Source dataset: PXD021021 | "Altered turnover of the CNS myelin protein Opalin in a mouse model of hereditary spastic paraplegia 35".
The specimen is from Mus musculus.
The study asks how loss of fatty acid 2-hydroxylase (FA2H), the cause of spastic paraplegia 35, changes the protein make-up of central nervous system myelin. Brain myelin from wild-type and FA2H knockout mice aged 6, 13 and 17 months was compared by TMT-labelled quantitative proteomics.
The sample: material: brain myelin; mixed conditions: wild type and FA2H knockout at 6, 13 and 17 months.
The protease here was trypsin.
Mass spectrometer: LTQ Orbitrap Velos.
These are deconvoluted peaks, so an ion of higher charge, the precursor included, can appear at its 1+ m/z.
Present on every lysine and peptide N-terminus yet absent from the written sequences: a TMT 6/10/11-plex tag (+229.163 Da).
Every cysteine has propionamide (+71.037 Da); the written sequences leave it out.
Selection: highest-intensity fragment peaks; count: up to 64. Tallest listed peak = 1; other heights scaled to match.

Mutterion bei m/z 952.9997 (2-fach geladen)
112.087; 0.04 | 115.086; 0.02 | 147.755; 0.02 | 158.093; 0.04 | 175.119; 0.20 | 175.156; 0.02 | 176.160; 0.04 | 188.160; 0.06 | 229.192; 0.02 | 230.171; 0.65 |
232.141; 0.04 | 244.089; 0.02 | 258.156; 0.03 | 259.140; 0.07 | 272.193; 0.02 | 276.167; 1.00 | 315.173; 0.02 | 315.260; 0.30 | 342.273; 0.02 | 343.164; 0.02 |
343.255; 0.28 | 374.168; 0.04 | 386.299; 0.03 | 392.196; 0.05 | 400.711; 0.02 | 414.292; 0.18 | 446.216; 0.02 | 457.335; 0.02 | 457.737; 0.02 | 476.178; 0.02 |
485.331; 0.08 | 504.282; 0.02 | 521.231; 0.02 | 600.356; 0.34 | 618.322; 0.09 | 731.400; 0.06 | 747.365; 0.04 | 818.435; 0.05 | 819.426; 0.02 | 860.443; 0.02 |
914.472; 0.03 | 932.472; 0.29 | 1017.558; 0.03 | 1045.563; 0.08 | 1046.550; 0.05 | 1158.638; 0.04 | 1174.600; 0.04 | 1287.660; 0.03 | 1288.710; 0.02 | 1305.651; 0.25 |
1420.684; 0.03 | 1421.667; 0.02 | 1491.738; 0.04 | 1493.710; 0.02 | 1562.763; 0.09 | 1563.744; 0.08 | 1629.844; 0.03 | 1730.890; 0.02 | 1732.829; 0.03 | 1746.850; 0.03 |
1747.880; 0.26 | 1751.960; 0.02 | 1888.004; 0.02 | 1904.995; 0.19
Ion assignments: y(1) +R at 175.119, y(2) +T at 276.167, y(4) +LD at 504.282, y(5) +N at 618.322, y(6) +E at 747.365, y(7) +I at 860.443, y(10) +SNL at 1174.600, y(11) +M at 1305.651, y(12) +D at 1420.684, y(13) +A at 1491.738, y(14) +A at 1562.763, b(1) +I at 343.255, b(2) +A at 414.292, b(3) +A at 485.331, b(4) +D at 600.356, b(5) +M at 731.400, b(6) +S at 818.435, b(7) +N at 932.472, b(8) +L at 1045.563, b(9) +I at 1158.638, b(13) at 1629.844, b(14) +T at 1730.890, y(1)-NH3 at 158.093, y(2)-H2O at 258.156, y(2)-NH3 at 259.140, y(3)-NH3 at 374.168, b(7)-H2O at 914.472, a(1) at 315.260, a(2) at 386.299, a(3) at 457.335, a(8) at 1017.558, precursor at 1904.995, internal NLD at 343.164, R-NH3 immonium at 112.087, whole tag at 230.171
Call: IAADMSNLIENLDTR
Confidence: 99%
Modifications: only the fixed ones | Formula: C77[13C]4H138N21[15N]O28S | Matched intensity: 82% | Cleavages seen: 13 of 14 | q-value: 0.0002 | Source protein: Phospholipase D1 (Pld1, Q9Z280) | Residues: 17-31